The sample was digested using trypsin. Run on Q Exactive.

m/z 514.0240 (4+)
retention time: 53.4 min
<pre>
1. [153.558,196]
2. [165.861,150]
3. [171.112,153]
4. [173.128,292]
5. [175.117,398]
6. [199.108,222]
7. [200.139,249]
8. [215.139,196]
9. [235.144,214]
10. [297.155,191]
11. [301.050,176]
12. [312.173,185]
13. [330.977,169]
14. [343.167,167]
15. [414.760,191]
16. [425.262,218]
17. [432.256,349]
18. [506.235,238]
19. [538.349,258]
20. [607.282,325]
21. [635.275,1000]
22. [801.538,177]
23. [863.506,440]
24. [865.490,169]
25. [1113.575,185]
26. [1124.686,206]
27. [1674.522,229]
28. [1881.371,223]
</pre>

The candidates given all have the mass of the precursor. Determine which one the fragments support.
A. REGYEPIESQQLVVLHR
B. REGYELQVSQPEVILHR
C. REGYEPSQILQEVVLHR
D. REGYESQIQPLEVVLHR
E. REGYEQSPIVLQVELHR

B

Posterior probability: 99%
Fragment ions: 175.12 (y1); 312.17 (y2); 343.17 (b3); 425.26 (y3); 432.26 (y7++); 506.24 (b4); 538.35 (y4); 607.28 (a5); 635.28 (b5); 863.51 (y7)